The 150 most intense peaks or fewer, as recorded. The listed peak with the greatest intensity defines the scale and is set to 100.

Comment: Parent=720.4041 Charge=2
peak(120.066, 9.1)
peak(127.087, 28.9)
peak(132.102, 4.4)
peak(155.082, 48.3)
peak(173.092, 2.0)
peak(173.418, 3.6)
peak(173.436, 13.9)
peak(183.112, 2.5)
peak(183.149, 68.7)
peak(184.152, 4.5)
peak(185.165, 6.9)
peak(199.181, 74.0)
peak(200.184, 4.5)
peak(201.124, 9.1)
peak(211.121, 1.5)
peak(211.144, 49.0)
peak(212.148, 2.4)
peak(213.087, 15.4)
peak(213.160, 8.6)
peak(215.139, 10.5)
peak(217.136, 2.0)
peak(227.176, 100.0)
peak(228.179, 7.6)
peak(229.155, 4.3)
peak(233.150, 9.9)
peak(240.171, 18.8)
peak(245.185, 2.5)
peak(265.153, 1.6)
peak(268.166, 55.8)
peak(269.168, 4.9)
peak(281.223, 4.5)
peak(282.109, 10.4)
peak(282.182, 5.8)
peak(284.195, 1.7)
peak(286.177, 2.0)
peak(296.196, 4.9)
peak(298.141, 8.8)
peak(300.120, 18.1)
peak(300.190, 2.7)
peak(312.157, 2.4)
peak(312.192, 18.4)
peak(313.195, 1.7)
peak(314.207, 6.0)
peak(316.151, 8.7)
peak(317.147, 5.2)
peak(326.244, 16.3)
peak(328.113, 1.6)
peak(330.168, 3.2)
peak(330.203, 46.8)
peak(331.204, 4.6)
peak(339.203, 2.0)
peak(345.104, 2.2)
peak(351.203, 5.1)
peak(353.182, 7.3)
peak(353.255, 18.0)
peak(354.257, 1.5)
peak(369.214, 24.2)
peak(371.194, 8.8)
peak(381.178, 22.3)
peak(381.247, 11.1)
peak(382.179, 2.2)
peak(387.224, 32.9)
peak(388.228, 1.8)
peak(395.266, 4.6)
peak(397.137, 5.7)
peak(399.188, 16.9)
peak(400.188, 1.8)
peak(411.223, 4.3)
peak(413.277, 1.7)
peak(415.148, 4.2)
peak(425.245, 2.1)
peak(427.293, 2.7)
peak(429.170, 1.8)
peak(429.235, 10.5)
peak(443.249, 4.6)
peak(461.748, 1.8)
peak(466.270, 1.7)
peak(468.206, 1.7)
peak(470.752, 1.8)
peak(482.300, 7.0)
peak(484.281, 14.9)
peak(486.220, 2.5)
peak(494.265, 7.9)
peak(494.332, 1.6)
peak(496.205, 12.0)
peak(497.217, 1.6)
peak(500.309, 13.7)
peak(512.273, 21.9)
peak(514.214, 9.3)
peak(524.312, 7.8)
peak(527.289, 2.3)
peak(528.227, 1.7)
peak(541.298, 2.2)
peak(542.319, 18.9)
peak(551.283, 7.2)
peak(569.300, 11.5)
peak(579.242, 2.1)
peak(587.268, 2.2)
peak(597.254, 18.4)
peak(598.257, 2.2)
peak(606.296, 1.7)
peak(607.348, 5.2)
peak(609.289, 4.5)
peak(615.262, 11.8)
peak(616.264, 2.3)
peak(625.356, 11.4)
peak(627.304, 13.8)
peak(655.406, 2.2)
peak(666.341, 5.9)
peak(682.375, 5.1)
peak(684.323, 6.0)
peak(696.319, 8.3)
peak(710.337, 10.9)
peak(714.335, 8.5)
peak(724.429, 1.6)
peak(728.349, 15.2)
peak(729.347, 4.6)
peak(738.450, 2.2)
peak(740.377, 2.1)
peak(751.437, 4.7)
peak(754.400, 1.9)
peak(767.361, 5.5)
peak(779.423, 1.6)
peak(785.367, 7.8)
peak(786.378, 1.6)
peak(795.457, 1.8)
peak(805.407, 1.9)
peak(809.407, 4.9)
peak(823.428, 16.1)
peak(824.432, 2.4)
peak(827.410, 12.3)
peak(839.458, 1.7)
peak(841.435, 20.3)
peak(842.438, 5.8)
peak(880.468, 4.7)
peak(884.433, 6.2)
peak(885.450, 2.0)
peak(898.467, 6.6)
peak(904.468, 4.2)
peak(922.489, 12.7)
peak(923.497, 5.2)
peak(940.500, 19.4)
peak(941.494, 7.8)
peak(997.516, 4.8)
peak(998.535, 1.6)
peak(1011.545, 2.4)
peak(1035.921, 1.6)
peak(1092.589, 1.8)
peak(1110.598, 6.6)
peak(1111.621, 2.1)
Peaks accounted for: y1+ 120.07; y2+ 233.15; y3+ 330.20; y4+ 387.22; y5+ 500.31; b2+ 227.18; b3+ 326.24; b4+ 427.29; b5+ 542.32; b7+ 754.40; b8+ 841.44; b9+ 940.50; b11+ 1110.60; y2-H2O+ 215.14; y3-H2O+ 312.19; y4-H2O+ 369.21; y5-H2O+ 482.30; b5-H2O+ 524.31; b8-H2O+ 823.43; b9-H2O+ 922.49; b11-H2O+ 1092.59; a2+ 199.18; internal LGP 268.17; internal PDS-H2O 282.11; internal SVL-H2O 282.18; internal LVT-H2O 296.20; internal VTD-H2O 298.14; internal PDS 300.12; internal SVL 300.19; internal LVT 314.21; internal VTD 316.15; internal DPD 328.11; internal LGPL 381.25; internal PDSV 399.19; internal DPDS 415.15; internal LVTD 429.24; internal PDSVL 512.27; a2+ isotope 200.18; b2+ isotope 228.18; internal LGP isotope 269.17; y3-H2O+ isotope 313.20; y3+ isotope 331.20; y4+ isotope 388.23; internal PDSV isotope 400.19; b8-H2O+ isotope 824.43; b8+ isotope 842.44; b9-H2O+ isotope 923.50
Best match: ILVTDPDSVLGPLT
Estimated confidence: almost certain
Chemical formula: C65H110N14O22
Mass error: +1.2 ppm
Backbone bonds with an ion: 11 of 13
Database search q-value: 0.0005
Neutral mass: 1438.794 Da
Cleavage: one end was not made by the enzyme
Order not shown by the fragments: P6-D7

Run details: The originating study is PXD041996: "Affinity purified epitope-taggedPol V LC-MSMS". Species: Arabidopsis thaliana. Experimental condition: strain: T87 cell line; material: cultured cells; genotype: stably expressing 3xFLAG-10xHis-NRPE1 and GFP; extract: anti-FLAG affinity purified Pol V complex; medium: JPL3 medium. Proteins were subjected to digestion with trypsin. Peptides were fragmented with HCD and the spectra were recorded on Q Exactive.